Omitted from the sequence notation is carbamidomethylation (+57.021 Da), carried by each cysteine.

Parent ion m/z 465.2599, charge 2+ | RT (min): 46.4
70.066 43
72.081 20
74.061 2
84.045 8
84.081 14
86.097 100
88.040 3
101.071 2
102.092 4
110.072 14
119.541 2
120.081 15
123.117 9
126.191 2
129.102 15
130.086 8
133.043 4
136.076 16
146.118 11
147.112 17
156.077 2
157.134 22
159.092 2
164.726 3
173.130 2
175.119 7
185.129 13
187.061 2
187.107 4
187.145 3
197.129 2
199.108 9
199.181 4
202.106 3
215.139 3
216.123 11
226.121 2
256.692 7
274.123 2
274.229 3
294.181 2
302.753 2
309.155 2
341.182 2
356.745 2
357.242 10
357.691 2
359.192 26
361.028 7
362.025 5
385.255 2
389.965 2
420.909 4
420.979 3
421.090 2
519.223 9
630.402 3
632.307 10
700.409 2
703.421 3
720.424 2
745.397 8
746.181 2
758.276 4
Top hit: LAILCPDK
Certainty: 99%
Calculated monoisotopic mass: 928.5052 Da
Precursor mass error: +0.1 ppm
Share of listed intensity explained: 56%
Backbone bonds with an ion: 5 of 7
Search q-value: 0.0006
Precursor neutral mass: 928.505 Da
Residues whose order the peaks leave open: L1-A2, P6-D7
Fragment ions:
70.066 43 Imm-P
72.081 20 ?
74.061 2 ?
84.045 8 ?
84.081 14 Imm-K-NH3
86.097 100 Imm-L/I
88.040 3 Imm-D
101.071 2 ?
102.092 4 ?
110.072 14 ?
119.541 2 ?
120.081 15 ?
123.117 9 ?
126.191 2 ?
129.102 15 y1-H2O
130.086 8 y1-NH3
133.043 4 Imm-C(cam)
136.076 16 ?
146.118 11 ?
147.112 17 y1
156.077 2 ?
157.134 22 a2
159.092 2 ?
164.726 3 ?
173.130 2 ?
175.119 7 ?
185.129 13 b2
187.061 2 ?
187.107 4 ?
187.145 3 ?
197.129 2 ?
199.108 9 ?
199.181 4 ?
202.106 3 ?
215.139 3 ?
216.123 11 ?
226.121 2 ?
256.692 7 ?
274.123 2 internal LC
274.229 3 ?
294.181 2 ?
302.753 2 ?
309.155 2 ?
341.182 2 y3-H2O
356.745 2 ?
357.242 10 ?
357.691 2 ?
359.192 26 y3
361.028 7 ?
362.025 5 ?
385.255 2 ?
389.965 2 ?
420.909 4 ?
420.979 3 ?
421.090 2 ?
519.223 9 y4
630.402 3 ?
632.307 10 y5
700.409 2 ?
703.421 3 ?
720.424 2 ?
745.397 8 y6
746.181 2 ?
758.276 4 ?

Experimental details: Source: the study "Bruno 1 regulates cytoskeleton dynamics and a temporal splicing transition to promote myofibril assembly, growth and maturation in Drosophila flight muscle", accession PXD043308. Biological source: Drosophila melanogaster. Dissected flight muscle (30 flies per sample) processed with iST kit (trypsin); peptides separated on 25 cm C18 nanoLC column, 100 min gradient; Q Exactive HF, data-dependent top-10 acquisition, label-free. The sample: material: flight muscle. For digestion, trypsin was used. Measured on Q Exactive HF (HCD).